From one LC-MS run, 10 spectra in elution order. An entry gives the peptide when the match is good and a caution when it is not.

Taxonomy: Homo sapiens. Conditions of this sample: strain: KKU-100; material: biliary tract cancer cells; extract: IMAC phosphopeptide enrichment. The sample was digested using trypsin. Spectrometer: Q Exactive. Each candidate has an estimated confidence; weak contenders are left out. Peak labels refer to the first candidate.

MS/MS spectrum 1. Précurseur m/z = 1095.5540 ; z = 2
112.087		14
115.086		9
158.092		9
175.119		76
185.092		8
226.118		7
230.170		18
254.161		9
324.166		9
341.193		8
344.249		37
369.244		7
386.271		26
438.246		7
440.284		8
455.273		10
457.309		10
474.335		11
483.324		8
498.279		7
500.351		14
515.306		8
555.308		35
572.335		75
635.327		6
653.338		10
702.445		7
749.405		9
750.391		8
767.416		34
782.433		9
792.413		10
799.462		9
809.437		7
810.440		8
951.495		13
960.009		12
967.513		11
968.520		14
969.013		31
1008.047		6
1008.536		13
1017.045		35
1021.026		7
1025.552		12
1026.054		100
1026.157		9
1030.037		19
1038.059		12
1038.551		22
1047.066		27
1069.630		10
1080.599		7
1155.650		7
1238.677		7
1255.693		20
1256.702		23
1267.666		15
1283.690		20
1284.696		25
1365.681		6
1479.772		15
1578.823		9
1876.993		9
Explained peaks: 112.087 = imm R-NH3 | 158.092 = y1-NH3+ | 175.119 = y1+ | 230.170 = whole tag | 341.193 = PSR internal | 386.271 = b1+ | 440.284 = b2-NH3+ | 457.309 = b2+ | 498.279 = y4-NH3+ | 515.306 = y4+ | 555.308 = b3-NH3+ | 572.335 = b3+ | 782.433 = b5-NH3+ | 799.462 = b5+ | 809.437 = y7-H3PO4+ | 967.513 = b7-NH3+ | 1080.599 = b8-NH3+ | 1255.693 = a10+ | 1256.702 = a10+ M+1 | 1283.690 = b10+ | 1284.696 = b10+ M+1
Ranked matches: {"[TMT6plex]-RADLNQGIGEPQS[Phospho]PSRR": 0.90}
PTMs: a TMT 6/10/11-plex tag on the N-terminus and phosphorylation on S13
Formula: C84[13C]4H150N30[15N]O32P
Mass error: +1.3 ppm

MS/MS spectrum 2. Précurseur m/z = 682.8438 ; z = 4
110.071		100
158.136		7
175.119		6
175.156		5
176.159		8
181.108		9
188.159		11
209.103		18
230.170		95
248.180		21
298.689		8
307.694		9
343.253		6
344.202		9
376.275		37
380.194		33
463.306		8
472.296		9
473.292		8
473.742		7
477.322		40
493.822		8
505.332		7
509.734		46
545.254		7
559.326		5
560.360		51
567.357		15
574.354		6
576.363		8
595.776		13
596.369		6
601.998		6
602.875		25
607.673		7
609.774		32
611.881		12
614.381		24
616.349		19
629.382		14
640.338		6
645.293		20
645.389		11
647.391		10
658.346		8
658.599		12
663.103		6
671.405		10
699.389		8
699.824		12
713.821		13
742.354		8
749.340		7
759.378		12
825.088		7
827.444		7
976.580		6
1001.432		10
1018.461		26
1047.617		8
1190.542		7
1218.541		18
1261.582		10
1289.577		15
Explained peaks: 110.071 = imm H | 181.108 = AH-CO internal | 209.103 = AH internal | 230.170 = whole tag | 376.275 = y1+ | 380.194 = b4++ | 463.306 = y2+ | 493.822 = y5-H3PO4++ | 505.332 = FK[TMT6plex] internal | 509.734 = b7++ | 545.254 = b8++ | 560.360 = y3+ | 567.357 = y6-H3PO4++ | 602.875 = y7-H3PO4++ | 609.774 = b9++ | 616.349 = y6++ | 629.382 = y4-H3PO4+ | 645.293 = b10++ | 658.346 = precursor-H3PO4++++ | 658.599 = precursor-H3PO4++++ M+1 | 671.405 = y8-H3PO4++ | 713.821 = b11++ | 742.354 = b4-NH3+ | 749.340 = b12++ | 759.378 = b4+ | 1001.432 = b7-NH3+ | 1018.461 = b7+ | 1190.542 = a9+ | 1218.541 = b9+ | 1261.582 = a10+ | 1289.577 = b10+
Ranked matches: {"[TMT6plex]-EREDSGDAEAHAFK[TMT6plex]S[Phospho]PSK[TMT6plex]": 0.99}
PTMs: a TMT 6/10/11-plex tag on the N-terminus, a TMT 6/10/11-plex tag on K14, phosphorylation on S15 and a TMT 6/10/11-plex tag on K18
Formula: C105[13C]12H186N28[15N]3O41P
Mass error: -0.5 ppm

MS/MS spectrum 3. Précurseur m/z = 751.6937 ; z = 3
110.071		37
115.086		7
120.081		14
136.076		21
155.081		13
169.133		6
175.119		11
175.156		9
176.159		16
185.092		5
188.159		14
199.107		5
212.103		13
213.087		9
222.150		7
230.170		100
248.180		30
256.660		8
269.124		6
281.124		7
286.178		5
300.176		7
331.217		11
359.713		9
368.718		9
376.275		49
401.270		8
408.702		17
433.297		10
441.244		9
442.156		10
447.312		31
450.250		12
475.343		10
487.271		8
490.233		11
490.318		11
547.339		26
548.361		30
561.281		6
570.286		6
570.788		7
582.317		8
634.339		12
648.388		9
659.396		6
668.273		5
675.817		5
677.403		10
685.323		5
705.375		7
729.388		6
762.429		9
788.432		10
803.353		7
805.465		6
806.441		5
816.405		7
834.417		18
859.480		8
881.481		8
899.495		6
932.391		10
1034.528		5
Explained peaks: 120.081 = imm F | 136.076 = imm Y | 222.150 = b2++ | 230.170 = whole tag | 256.660 = b3-H3PO4++ | 300.176 = b4-H3PO4++ | 376.275 = y1+ | 442.156 = PDGGD internal | 447.312 = y2+ | 548.361 = y3+ | 561.281 = b8-H3PO4++ | 659.396 = y4-H2O+ | 675.817 = b11-H3PO4++ | 677.403 = y4+ | 788.432 = y5-NH3+ | 805.465 = y5+ | 1034.528 = y8+
Ranked matches: {"[TMT6plex]-GRS[Phospho]SFYPDGGDQETAK[TMT6plex]": 0.75, "[TMT6plex]-GRSS[Phospho]FYPDGGDQETAK[TMT6plex]": 0.25}
The doubt is over which residue is modified.

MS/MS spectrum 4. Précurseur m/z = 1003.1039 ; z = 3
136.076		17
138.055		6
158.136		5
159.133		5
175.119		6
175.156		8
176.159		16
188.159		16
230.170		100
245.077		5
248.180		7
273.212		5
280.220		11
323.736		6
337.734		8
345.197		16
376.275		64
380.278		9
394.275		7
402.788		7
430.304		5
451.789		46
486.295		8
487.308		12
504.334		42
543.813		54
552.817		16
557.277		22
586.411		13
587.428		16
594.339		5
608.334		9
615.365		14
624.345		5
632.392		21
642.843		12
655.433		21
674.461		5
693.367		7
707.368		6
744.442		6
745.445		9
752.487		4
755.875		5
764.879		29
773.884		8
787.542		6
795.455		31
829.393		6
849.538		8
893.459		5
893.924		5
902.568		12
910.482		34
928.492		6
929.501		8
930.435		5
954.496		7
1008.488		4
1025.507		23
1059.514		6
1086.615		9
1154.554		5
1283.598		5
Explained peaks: 136.076 = imm Y | 230.170 = whole tag | 245.077 = DE internal | 337.734 = b2++ | 376.275 = y1+ | 394.275 = b3++ | 451.789 = b4++ | 486.295 = b5-H3PO4++ | 487.308 = y2-NH3+ | 504.334 = y2+ | 543.813 = b6-H3PO4++ | 587.428 = b1+ | 608.334 = b7-H3PO4++ | 615.365 = y3-NH3+ | 632.392 = y3+ | 674.461 = b2+ | 787.542 = b3+ | 795.455 = y4+ | 893.459 = y5-NH3+ | 902.568 = b4+ | 910.482 = y5+ | 1008.488 = y6-NH3+ | 1025.507 = y6+ | 1086.615 = b6-H3PO4+ | 1154.554 = y7+ | 1283.598 = y8+
Ranked matches: {"[TMT6plex]-K[TMT6plex]SLDS[Phospho]DES[Phospho]EDEEDDYQQK[TMT6plex]": 0.99}
PTMs: a TMT 6/10/11-plex tag on the N-terminus, a TMT 6/10/11-plex tag on K1, phosphorylation on S5, phosphorylation on S8 and a TMT 6/10/11-plex tag on K18
Formula: C110[13C]12H192N25[15N]3O55P2
Mass error: +0.7 ppm

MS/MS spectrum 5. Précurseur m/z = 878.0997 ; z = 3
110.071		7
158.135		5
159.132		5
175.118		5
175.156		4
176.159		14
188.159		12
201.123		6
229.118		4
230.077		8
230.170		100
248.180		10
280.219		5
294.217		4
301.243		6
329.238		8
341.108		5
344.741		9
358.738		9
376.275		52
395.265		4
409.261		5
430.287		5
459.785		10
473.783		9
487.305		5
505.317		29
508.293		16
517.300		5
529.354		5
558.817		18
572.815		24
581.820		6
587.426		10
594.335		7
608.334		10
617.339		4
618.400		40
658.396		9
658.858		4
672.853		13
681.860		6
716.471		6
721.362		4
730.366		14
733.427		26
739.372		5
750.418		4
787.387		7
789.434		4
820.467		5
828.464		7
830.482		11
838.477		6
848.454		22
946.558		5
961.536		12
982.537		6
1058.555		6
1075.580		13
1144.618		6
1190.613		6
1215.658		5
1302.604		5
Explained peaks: 201.123 = LD-CO internal | 229.118 = LD internal | 230.077 = DN internal | 230.170 = whole tag | 294.217 = b1++ | 358.738 = b2++ | 376.275 = y1+ | 409.261 = b3++ | 473.783 = b4++ | 487.305 = y2-H2O+ | 505.317 = y2+ | 508.293 = b5-H3PO4++ | 572.815 = b6-H3PO4++ | 587.426 = b1+ | 608.334 = b7-H3PO4++ | 618.400 = y3+ | 672.853 = b8-H3PO4++ | 716.471 = b2+ | 730.366 = b9-H3PO4++ | 733.427 = y4+ | 787.387 = b10-H3PO4++ | 848.454 = y5+ | 946.558 = b4+ | 961.536 = y6+ | 1058.555 = y7-NH3+ | 1075.580 = y7+ | 1144.618 = b6-H3PO4+ | 1190.613 = y8+ | 1215.658 = b7-H3PO4+
Ranked matches: {"[TMT6plex]-K[TMT6plex]ETES[Phospho]EAEDNLDDLEK[TMT6plex]": 0.99}
PTMs: a TMT 6/10/11-plex tag on the N-terminus, a TMT 6/10/11-plex tag on K1, phosphorylation on S5 and a TMT 6/10/11-plex tag on K16
Formula: C99[13C]12H182N22[15N]3O45P
Mass error: -0.0 ppm

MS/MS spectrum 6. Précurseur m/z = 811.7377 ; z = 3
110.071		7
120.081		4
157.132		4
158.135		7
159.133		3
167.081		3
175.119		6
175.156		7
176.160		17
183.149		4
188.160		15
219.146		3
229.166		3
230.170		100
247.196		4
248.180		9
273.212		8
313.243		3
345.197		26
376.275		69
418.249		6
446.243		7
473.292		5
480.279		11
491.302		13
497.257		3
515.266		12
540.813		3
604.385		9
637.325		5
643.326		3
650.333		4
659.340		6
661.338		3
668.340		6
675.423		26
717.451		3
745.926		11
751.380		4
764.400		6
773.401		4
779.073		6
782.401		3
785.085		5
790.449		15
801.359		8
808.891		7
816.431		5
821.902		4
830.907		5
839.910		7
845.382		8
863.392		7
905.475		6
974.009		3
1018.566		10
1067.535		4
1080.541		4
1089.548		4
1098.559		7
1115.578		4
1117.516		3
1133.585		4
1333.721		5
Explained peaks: 230.170 = whole tag | 345.197 = b1+ | 376.275 = y1+ | 418.249 = a2+ | 446.243 = b2+ | 473.292 = y2-H2O+ | 491.302 = y2+ | 515.266 = b3-H2O+ | 604.385 = y3+ | 643.326 = b4-H2O+ | 659.340 = b8-H3PO4++ | 661.338 = b4+ | 675.423 = y4+ | 745.926 = y9++ | 779.073 = precursor-H3PO4+++ | 790.449 = y5+ | 830.907 = b11-H3PO4++ | 845.382 = b6-H3PO4+ | 905.475 = y6+ | 1018.566 = y7+ | 1115.578 = y8-H2O+ | 1133.585 = y8+
Ranked matches: {"[TMT6plex]-DTSQS[Phospho]DK[TMT6plex]DLDDALDK[TMT6plex]": 0.75, "[TMT6plex]-DTS[Phospho]QSDK[TMT6plex]DLDDALDK[TMT6plex]": 0.20}
The doubt is over which residue is modified.

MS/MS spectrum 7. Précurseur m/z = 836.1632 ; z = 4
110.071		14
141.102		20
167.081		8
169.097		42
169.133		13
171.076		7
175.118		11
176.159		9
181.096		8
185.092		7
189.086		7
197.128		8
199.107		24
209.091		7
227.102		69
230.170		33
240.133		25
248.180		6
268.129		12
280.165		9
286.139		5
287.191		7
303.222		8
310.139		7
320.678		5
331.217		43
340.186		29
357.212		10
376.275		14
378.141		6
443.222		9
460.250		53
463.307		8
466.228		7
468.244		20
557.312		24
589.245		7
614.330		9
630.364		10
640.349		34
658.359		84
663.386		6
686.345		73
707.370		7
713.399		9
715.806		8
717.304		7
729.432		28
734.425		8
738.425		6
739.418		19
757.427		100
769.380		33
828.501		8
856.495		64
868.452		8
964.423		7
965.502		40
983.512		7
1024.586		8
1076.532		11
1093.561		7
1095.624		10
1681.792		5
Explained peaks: 141.102 = PA-CO internal | 167.081 = PS-H2O internal | 169.097 = PA internal | 169.133 = VP-CO internal | 171.076 = ST-H2O internal | 175.118 = y1+ | 181.096 = PT-H2O internal | 185.092 = PS internal | 189.086 = ST internal | 197.128 = VP internal | 199.107 = PT internal | 209.091 = PE-H2O internal | 227.102 = PE internal | 230.170 = whole tag | 240.133 = PAA internal | 268.129 = PST-H2O internal | 286.139 = PST internal | 303.222 = a1+ | 331.217 = b1+ | 340.186 = PEL internal | 378.141 = PVT[Phospho] internal | 443.222 = y4-NH3+ | 460.250 = y4+ | 466.228 = PAAPE internal | 468.244 = PELQ internal | 557.312 = b3+ | 589.245 = PSTSTD internal | 630.364 = a4+ | 640.349 = b4-H2O+ | 658.359 = b4+ | 686.345 = y6+ | 729.432 = a5+ | 739.418 = b5-H2O+ | 757.427 = b5+ | 769.380 = y7-H3PO4+ | 828.501 = a6+ | 856.495 = b6+ | 868.452 = y8-H3PO4+ | 965.502 = y9-H3PO4+ | 1024.586 = b8+ | 1093.561 = y10-H3PO4+ | 1095.624 = b9+ | 1681.792 = y16-H3PO4+
Ranked matches: {"[TMT6plex]-TPETVVPAAPELQPSTSTDQPVT[Phospho]PEPTSR": 0.99}
PTMs: a TMT 6/10/11-plex tag on the N-terminus and phosphorylation on T23
Formula: C138[13C]4H231N35[15N]O54P
Mass error: -1.2 ppm

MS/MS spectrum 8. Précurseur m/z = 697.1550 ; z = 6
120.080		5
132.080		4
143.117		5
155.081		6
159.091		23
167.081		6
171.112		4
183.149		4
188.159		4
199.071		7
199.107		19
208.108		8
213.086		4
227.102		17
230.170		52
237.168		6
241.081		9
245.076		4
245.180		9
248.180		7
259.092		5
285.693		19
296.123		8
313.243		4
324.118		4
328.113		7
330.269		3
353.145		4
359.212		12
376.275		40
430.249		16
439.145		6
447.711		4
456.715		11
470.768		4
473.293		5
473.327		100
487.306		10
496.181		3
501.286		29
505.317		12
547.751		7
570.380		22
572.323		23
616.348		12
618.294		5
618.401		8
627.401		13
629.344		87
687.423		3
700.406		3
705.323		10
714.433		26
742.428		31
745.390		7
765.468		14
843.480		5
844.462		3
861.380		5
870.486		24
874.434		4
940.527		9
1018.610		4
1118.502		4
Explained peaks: 143.117 = GI-CO internal | 155.081 = GP internal | 159.091 = imm W | 171.112 = GI internal | 199.107 = PE-CO internal | 227.102 = PE internal | 230.170 = whole tag | 237.168 = y2++ | 241.081 = EE-H2O internal | 245.076 = ED internal | 259.092 = EE internal | 285.693 = y3++ | 359.212 = b1+ | 376.275 = y1+ | 430.249 = b2+ | 470.768 = y7++ | 473.293 = a3+ | 473.327 = y2+ | 487.306 = EK[TMT6plex] internal | 501.286 = b3+ | 570.380 = y3+ | 572.323 = b4+ | 616.348 = EEK[TMT6plex] internal | 627.401 = y4+ | 629.344 = b5+ | 714.433 = y5+ | 742.428 = b6+ | 745.390 = EEEK[TMT6plex] internal | 843.480 = y6+ | 870.486 = b7+ | 940.527 = y7+
Ranked matches: {"[TMT6plex]-EAAAGIQWS[Phospho]EEETEDEEEEK[TMT6plex]EVT[Phospho]PESGPPK[TMT6plex]": 0.50, "[TMT6plex]-EAAAGIQWSEEET[Phospho]EDEEEEK[TMT6plex]EVT[Phospho]PESGPPK[TMT6plex]": 0.30, "[TMT6plex]-EAAAGIQWS[Phospho]EEET[Phospho]EDEEEEK[TMT6plex]EVTPESGPPK[TMT6plex]": 0.10}
The doubt is over which residue is modified.

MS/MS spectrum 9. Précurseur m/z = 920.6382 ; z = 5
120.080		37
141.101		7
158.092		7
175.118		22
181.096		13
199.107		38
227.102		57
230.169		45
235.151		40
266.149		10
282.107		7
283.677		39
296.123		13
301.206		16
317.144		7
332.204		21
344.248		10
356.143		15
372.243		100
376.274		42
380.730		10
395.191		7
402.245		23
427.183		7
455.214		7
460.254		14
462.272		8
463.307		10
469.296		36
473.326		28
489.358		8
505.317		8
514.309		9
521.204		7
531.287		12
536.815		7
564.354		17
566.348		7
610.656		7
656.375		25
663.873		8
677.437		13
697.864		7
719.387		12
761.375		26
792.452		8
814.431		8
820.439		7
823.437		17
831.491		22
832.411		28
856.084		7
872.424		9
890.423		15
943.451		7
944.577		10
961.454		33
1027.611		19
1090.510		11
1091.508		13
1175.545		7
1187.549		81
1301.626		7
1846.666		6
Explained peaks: 120.080 = imm F | 158.092 = y1-NH3+ | 175.118 = y1+ | 199.107 = PE-CO internal | 227.102 = PE internal | 230.169 = whole tag | 266.149 = y5++ | 301.206 = b1+ | 317.144 = SQT internal | 344.248 = a2+ | 356.143 = PEE internal | 372.243 = b2+ | 402.245 = y4+ | 427.183 = PEEA internal | 460.254 = PPPPA internal | 469.296 = b3+ | 531.287 = y5+ | 566.348 = b4+ | 761.375 = y7+ | 831.491 = b7+ | 832.411 = y8+ | 943.451 = y9-H2O+ | 944.577 = b8+ | 961.454 = y9+ | 1027.611 = b9-H3PO4+ | 1187.549 = y11+
Ranked matches: {"[TMT6plex]-AAPPPPALT[Phospho]PDSQTVDSSC[Carbamidomethyl]K[TMT6plex]T[Phospho]PEVSFLPEEATEEAGVR": 0.25, "[TMT6plex]-AAPPPPALT[Phospho]PDSQTVDSSC[Carbamidomethyl]K[TMT6plex]TPEVS[Phospho]FLPEEATEEAGVR": 0.20, "[TMT6plex]-AAPPPPALT[Phospho]PDSQTVDS[Phospho]SC[Carbamidomethyl]K[TMT6plex]TPEVSFLPEEATEEAGVR": 0.10, "[TMT6plex]-AAPPPPALT[Phospho]PDSQTVDSS[Phospho]C[Carbamidomethyl]K[TMT6plex]TPEVSFLPEEATEEAGVR": 0.10, "something unlisted": 0.35}
The doubt is over which residue is modified.

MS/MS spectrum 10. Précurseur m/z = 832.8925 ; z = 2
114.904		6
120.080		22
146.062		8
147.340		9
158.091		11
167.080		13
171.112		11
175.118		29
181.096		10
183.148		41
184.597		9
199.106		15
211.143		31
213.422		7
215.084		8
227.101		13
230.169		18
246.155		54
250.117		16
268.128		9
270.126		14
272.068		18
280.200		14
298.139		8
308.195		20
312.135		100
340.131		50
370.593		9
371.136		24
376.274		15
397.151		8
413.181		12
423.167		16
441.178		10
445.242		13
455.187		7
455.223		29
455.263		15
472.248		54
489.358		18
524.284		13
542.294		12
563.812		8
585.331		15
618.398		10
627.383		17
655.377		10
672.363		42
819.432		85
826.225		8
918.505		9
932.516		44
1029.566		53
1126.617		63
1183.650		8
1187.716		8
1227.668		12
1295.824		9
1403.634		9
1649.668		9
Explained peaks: 120.080 = imm F | 146.062 = a1+ | 158.091 = y1-NH3+ | 171.112 = PT-CO internal | 175.118 = y1+ | 181.096 = PT-H2O internal | 183.148 = PL-CO internal | 199.106 = PT internal | 211.143 = PL internal | 227.101 = PE internal | 246.155 = y2+ | 298.139 = PEA internal | 308.195 = PPL internal | 340.131 = b3-H3PO4+ | 441.178 = b4-H3PO4+ | 445.242 = PLFS internal | 455.223 = y4-NH3+ | 455.263 = PPLF internal | 472.248 = y4+ | 542.294 = PPLFS internal | 563.812 = y10++ | 585.331 = y5+ | 655.377 = PPLFSL internal | 672.363 = y6+ | 819.432 = y7+ | 932.516 = y8+ | 1029.566 = y9+ | 1126.617 = y10+ | 1227.668 = y11+
Ranked matches: {"[Acetyl]-MS[Phospho]PTPPLFSLPEAR": 0.95}
PTMs: acetylation on the N-terminus and phosphorylation on S2
Formula: C72H114N17O24PS
Mass error: +1.4 ppm